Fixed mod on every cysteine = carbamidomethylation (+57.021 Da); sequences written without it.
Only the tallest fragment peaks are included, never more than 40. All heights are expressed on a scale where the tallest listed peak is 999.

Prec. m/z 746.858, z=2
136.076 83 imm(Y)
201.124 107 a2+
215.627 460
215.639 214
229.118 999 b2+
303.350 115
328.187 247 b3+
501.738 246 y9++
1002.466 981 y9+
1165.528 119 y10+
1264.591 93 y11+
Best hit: VEVYPNAQLCGDK
Conf.: 90%
Modified residues: only the fixed ones; Calculated monoisotopic mass: 1491.7028 Da; Source protein: C4-dicarboxylate-binding periplasmic protein (NAMH_1492, B9L694); Protein positions: 57-69; Neutral mass: 1491.701 Da; Order not fixed by the main ion series: V1-E2, P5-K13

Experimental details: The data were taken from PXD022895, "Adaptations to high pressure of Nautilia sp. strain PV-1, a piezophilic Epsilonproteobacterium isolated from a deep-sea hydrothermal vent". This one is from Nautilia sp. PV-1. The study examines how hydrostatic pressure affects protein expression in a piezophilic, thermophilic, chemolithoautotrophic deep-sea vent bacterium. Cells were grown in a high-pressure continuous culture at high pressure (20 MPa) and low pressure, and in low-pressure batch culture, and compared by label-free spectral-counting proteomics with two biological and two technical replicates. Cells lysed in Laemmli buffer with sonication and urea, SDS-PAGE gel bands trypsin-digested, peptides desalted on a precolumn and separated on a 75 µm nano column; label-free spectral counting on Q Exactive HF with nanoelectrospray. Conditions of this sample: strain: PV-1; material: cells; genome: NZ_CP026530. Enzyme used for proteolysis: trypsin. Note that the instrument was Q Exactive HF.